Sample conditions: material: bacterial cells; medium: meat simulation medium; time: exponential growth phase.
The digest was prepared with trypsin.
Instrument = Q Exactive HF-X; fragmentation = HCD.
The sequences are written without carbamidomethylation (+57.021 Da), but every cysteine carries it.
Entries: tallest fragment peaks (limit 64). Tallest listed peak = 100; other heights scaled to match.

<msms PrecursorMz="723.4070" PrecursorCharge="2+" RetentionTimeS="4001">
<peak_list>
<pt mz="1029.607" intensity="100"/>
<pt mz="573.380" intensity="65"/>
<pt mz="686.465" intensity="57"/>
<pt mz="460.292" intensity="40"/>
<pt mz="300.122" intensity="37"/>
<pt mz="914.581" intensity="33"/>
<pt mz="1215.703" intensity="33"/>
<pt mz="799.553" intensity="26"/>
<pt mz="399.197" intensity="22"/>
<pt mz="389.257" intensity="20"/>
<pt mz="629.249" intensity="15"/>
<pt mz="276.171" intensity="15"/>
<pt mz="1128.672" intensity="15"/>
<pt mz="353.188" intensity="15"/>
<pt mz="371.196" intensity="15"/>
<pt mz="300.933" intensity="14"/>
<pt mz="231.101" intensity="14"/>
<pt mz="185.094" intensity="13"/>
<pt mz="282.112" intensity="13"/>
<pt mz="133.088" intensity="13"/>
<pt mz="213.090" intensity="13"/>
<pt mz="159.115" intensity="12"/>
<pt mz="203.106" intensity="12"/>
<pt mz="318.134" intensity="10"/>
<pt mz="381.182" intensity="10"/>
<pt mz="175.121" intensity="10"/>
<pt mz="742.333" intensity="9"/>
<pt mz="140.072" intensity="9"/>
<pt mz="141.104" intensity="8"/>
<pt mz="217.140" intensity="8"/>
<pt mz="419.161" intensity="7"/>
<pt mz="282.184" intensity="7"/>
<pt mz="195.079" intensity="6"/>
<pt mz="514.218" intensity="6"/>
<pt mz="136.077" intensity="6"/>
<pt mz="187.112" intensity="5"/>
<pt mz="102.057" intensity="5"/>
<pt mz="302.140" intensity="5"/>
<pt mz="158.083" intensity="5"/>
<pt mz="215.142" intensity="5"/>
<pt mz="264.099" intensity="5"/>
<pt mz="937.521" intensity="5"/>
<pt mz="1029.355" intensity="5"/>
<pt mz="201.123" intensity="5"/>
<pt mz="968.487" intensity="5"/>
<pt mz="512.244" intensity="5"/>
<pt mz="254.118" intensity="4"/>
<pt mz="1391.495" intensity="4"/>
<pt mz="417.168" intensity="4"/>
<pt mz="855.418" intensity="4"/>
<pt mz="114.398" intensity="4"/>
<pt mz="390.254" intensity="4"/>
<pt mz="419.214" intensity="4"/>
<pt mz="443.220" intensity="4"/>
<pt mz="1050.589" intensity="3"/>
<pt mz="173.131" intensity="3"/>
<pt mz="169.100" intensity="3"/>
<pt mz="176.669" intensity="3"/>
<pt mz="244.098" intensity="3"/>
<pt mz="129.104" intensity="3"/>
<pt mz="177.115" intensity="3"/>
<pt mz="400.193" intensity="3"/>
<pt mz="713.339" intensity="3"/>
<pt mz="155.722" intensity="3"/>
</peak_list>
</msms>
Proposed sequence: ETSVDDLILALTR - 0.99
PTMs: none; Formula: C62H108N16O23; Calculated monoisotopic mass: 1444.7773 Da; Explained intensity: 72%; Bonds covered: 11 of 12; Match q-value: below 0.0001; Measured neutral mass: 1444.799 Da; Stretches of unproven order: E1-T2
Explained peaks: 102.057: a(1), 159.115: int. SV-CO, 169.100: int. SV-H2O, 175.121: y(1), 187.112: int. SV, 203.106: a(2), 213.090: b(2)-H2O, 215.142: int. LT, 231.101: b(2), 276.171: y(2), 300.122: b(3)-H2O, 302.140: int. SVD, 318.134: b(3), 389.257: y(3), 399.197: b(4)-H2O, 417.168: int. SVDD, 443.220: int. VDDL, 460.292: y(4), 514.218: b(5)-H2O, 573.380: y(5), 629.249: b(6)-H2O, 686.465: y(6), 742.333: b(7)-H2O, 799.553: y(7), 855.418: b(8)-H2O, 914.581: y(8), 1029.607: y(9), 1128.672: y(10), 1215.703: y(11)